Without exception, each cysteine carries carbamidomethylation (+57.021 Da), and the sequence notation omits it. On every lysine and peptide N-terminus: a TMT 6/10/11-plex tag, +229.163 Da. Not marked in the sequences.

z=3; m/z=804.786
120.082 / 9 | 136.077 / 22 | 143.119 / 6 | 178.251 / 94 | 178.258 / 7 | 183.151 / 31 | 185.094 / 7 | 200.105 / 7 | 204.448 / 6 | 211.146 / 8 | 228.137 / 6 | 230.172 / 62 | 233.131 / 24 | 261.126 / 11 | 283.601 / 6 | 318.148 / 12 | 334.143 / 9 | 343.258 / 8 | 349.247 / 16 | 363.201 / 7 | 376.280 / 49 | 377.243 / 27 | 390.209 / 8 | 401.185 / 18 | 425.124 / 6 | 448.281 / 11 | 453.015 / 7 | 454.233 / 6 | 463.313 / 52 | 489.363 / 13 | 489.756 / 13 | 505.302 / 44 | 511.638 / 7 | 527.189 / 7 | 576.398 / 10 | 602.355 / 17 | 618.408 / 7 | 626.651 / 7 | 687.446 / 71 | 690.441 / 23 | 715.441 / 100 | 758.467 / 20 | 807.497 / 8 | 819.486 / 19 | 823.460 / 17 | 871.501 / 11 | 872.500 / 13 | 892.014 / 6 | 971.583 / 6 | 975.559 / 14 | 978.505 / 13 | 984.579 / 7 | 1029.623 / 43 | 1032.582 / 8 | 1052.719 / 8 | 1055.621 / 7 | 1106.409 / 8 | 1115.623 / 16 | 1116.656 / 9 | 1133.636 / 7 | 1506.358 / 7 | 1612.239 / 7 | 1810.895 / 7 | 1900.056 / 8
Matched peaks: 376.280 [y1 +K]; 463.313 [y2 +S]; 576.398 [y3 +L]; 690.441 [y4 +N]; 819.486 [y5 +E]; 1029.623 [y7 +PI]; 1116.656 [y8 +S]; 377.243 [b1 +F]; 448.281 [b2 +A]; 505.302 [b3 +G]; 602.355 [b4 +P]; 715.441 [b5 +I]; 975.559 [b7 +PY]; 1032.582 [b8 +G]; 1133.636 [b9 +T]; 1115.623 [b9-18]; 349.247 [a1]; 687.446 [a5]; 183.151 [internal PI-28]; 185.094 [internal SP]; 211.146 [internal PI]; 228.137 [internal NL]; 233.131 [internal PY-28]; 261.126 [internal PY]; 318.148 [internal PYG]; 454.233 [internal PIEN]; 120.082 [Imm-F]; 136.077 [Imm-Y]; 230.172 [intact tag]
Best hit: FAGPIPYGTYSPIENLSK, almost certain, 99%
Modifications: only the fixed ones
Theoretical neutral mass: 2411.3142 Da
Matched intensity: 65%
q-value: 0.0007
Protein: Nitrous-oxide reductase (Dhaf_0209, B8FZJ4)
Organism: Desulfitobacterium hafniense
Order not fixed by the main ion series: P6-Y7, P12-I13

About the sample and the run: The specimen is from Desulfitobacterium hafniense DCB-2. The protein sample was treated with trypsin for digestion. Run on Orbitrap Fusion Lumos, fragmented with HCD.